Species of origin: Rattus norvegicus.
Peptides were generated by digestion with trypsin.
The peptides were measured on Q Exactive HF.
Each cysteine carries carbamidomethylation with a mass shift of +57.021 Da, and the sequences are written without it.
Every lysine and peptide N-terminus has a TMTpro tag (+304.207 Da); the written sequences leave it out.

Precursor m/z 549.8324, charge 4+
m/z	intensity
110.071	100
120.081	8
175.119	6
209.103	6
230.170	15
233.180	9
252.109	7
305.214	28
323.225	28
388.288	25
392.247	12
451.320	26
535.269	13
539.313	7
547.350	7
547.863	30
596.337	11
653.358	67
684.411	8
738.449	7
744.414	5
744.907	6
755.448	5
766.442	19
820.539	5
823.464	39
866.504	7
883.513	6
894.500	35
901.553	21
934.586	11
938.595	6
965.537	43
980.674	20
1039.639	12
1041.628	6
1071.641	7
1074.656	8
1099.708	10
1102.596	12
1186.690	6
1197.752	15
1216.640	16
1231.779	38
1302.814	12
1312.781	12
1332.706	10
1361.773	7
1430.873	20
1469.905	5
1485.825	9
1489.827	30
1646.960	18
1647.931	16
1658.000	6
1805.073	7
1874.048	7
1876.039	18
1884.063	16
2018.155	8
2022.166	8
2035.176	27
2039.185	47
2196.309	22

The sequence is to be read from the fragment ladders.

Neutral precursor mass: 2195.300 Da, from m/z 549.8324 at charge 4+.

y fragments, read from the C-terminus, starting with one water and one proton (19.018):
y1 451.320: +432.302 = K(+304.21)
y3 980.674: +529.354 = maybe K(+304.21) + P; order not shown
y5 1231.779: +251.105 = maybe H + N; order not shown
y6 1302.814: +71.035 = A
y(n) 1430.873: +128.059 = maybe Q, or A + G; order not shown
y(n) 1658.000: +227.127 = maybe A + R, or L/I + N, or Q + V; order not shown
y(n) 1805.073: +147.073 = F
Gap between the last y ion and the whole peptide (MH+): 391.23 = S with the terminal +304.21

From the N-terminus, the b series, with one proton (1.007) as its origin:
b1 392.247: +391.240 = S with the terminal +304.21
b2 539.313: +147.066 = F
b3 596.337: +57.024 = G
b4 653.358: +57.021 = G
b5 766.442: +113.084 = L/I
b6 823.464: +57.022 = G
b7 894.500: +71.036 = A
b8 965.537: +71.037 = A
b9 1102.596: +137.059 = H
b10 1216.640: +114.044 = N
The last b ion falls 961.66 short of MH+ minus water, which corresponds to a gap (residues unknown)

These steps get as far as SFGGLGAAHN(529.354 Da)K, leaving the gaps open. L stands for leucine or isoleucine, which have the same mass.

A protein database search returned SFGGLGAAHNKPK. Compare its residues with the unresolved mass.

- K(+304.21)P: calculated 529.355, observed 529.354
Calculated mass 2195.300 Da; observed 2195.300 Da.

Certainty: 0.99
Ion assignments:
- 110.071: imm(H)
- 120.081: imm(F)
- 209.103: internal AH
- 252.109: internal HN
- 305.214: tag ion
- 392.247: b1
- 451.320: y1
- 539.313: b2
- 547.350: internal NK
- 547.863: y4 2+
- 596.337: b3
- 653.358: b4
- 684.411: internal HNK
- 738.449: a5
- 755.448: internal AHNK
- 766.442: b5
- 823.464: b6
- 866.504: a7
- 894.500: b7
- 965.537: b8
- 980.674: y3
- 1102.596: b9
- 1216.640: b10
- 1231.779: y5
- 1302.814: y6
- 1430.873: y8
- 1658.000: y11
- 1805.073: y12
- 2196.309: precursor